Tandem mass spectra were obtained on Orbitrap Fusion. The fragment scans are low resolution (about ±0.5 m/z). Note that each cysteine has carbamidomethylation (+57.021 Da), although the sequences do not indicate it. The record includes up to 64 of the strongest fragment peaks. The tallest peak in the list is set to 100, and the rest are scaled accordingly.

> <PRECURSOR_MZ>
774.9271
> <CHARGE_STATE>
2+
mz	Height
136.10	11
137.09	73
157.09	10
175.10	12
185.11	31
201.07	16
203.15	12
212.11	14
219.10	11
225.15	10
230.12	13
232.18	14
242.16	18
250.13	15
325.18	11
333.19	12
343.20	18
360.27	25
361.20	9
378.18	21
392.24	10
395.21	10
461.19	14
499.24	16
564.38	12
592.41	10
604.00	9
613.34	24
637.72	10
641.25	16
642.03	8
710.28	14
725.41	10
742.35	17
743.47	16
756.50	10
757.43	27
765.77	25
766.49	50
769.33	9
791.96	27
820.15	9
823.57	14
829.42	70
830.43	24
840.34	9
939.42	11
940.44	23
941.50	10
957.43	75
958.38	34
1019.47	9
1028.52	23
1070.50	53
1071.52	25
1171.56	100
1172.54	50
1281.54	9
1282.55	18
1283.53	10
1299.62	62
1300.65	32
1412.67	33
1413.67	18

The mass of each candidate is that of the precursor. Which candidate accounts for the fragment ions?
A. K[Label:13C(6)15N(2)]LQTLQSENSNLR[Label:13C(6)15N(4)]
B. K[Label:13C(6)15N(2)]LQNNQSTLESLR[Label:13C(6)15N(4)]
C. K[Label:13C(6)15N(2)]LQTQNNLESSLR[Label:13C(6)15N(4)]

Final answer: A, K[Label:13C(6)15N(2)]LQTLQSENSNLR[Label:13C(6)15N(4)].

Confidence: high, 99%
Peak labels: 185.11 is y1, 499.24 is y4, 613.34 is y5, 742.35 is y6, 829.42 is y7, 957.43 is y8, 1070.50 is y9, 1171.56 is y10, 1299.62 is y11, 1412.67 is y12, 250.13 is b2, 378.18 is b3, 592.41 is b5, 395.21 is y3-NH3, 939.42 is y8-H2O, 940.44 is y8-NH3, 1282.55 is y11-NH3, 232.18 is b2-H2O, 360.27 is b3-H2O, 461.19 is b4-H2O, 564.38 is a5, 765.77 is precursor-H2O^2, 830.43 is y7 isotope, 941.50 is y8-NH3 isotope, 958.38 is y8 isotope, 1071.52 is y9 isotope, 1172.54 is y10 isotope, 1283.53 is y11-NH3 isotope, 1300.65 is y11 isotope, 1413.67 is y12 isotope